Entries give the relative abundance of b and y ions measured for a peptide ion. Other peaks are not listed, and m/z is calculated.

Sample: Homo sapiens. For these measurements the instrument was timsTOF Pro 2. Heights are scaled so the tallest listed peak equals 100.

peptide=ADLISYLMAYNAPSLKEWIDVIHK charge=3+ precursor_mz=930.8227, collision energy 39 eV
284.17	29	y2
300.16	54	b3
413.24	73	b4
496.32	48	y4
500.27	52	b5
611.35	21	y5
663.33	55	b6
684.39	9	y11(2+)
732.91	76	y12(2+)
768.43	56	y13(2+)
776.42	42	b7
825.45	50	y14(2+)
876.46	18	b16(2+)
906.99	36	y15(2+)
907.46	27	b8
942.50	29	y16(2+)
978.50	25	b9
1008.02	67	y17(2+)
1039.56	4	y8
1064.57	40	y18(2+)
1141.56	22	b10
1146.10	26	y19(2+)
1167.65	35	y9
1189.61	100	y20(2+)
1246.16	29	y21(2+)
1254.15	30	b22(2+)
1326.64	22	b12
1367.77	17	y11
1464.82	14	y12

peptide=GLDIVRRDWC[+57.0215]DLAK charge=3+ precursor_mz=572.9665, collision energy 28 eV
218.15	58	y2
331.23	48	y3
463.26	100	b8(2+)
532.25	57	y8(2+)
606.29	29	y5
659.84	42	y10(2+)
693.83	44	b11(2+)
750.37	29	b12(2+)
785.89	83	b13(2+)
792.37	12	y6

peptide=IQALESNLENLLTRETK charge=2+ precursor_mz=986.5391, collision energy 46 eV
426.27	100	b4
533.30	56	y4
555.31	85	b5
642.35	43	b6
747.44	40	y6
860.52	36	y7
869.47	53	b8
998.52	19	b9
1216.69	95	y10
1330.73	43	y11
1417.76	23	y12
1439.77	26	b13
1546.81	73	y13
1659.89	46	y14

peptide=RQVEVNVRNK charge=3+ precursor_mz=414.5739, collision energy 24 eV
384.24	100	b3
513.28	64	b4
516.33	45	y4
612.35	45	b5
630.37	83	y5
729.44	66	y6